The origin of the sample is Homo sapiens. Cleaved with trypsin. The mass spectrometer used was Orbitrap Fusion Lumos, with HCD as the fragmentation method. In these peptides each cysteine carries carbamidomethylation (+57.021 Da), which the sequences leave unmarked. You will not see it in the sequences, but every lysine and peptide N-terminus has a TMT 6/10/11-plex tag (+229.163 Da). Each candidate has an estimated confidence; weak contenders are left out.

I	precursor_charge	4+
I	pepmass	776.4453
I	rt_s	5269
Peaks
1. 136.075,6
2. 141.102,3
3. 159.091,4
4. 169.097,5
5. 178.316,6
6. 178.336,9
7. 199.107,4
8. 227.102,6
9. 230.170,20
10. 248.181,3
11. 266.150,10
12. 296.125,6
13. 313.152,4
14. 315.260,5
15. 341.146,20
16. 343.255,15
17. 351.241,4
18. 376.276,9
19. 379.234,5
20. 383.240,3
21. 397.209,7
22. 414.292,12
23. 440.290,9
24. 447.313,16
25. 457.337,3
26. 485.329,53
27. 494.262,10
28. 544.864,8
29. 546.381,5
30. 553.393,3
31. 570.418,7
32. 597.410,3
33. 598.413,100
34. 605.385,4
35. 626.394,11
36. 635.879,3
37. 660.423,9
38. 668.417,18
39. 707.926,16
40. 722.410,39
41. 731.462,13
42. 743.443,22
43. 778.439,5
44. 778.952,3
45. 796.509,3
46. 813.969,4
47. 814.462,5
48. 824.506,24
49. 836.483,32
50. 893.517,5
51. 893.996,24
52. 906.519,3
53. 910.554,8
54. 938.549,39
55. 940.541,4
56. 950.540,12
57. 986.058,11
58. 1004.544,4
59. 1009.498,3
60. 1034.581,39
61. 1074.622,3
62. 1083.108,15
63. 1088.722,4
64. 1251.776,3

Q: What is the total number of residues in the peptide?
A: It has 22 residues.

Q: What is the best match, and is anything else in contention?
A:
1. LAALPENPPAIDWAYYKANVAK (near certain)

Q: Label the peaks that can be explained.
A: {"y1": 376.276, "y2": 447.313, "y3": 546.381, "y4": 660.423, "y5": 731.462, "y6": 1088.722, "y6 2+": 544.864, "y7": 1251.776, "y7 2+": 626.394, "y8 2+": 707.926, "y9 2+": 743.443, "y10 2+": 836.483, "y11 2+": 893.996, "y12 2+": 950.540, "y13 2+": 986.058, "y14 2+": 1034.581, "y15 2+": 1083.108, "y15 3+": 722.410, "b1": 343.255, "b2": 414.292, "b3": 485.329, "b4": 598.413, "b6": 824.506, "b7": 938.549, "a1": 315.260, "a3": 457.337, "a4": 570.418, "a6": 796.509, "a7": 910.554, "PA-CO internal": 141.102, "PA internal": 169.097, "PE-CO internal": 199.107, "PE internal": 227.102, "PPA internal": 266.150, "PEN internal": 341.146, "PPAI internal": 379.234, "PAID internal": 397.209, "PPAID internal": 494.262, "immonium Y": 136.075, "immonium W": 159.091, "cleaved tag": 230.170}

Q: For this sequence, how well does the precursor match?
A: Calculation gives m/z 776.4453, hence an error of 0.0 ppm.

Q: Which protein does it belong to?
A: ATP synthase peripheral stalk subunit d, mitochondrial (ATP5PD, O75947), residues 42 to 63.

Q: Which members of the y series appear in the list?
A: y1, y2, y3, y4, y5, y6, y7, y8, y9, y10, y11, y12, y13, y14 and y15.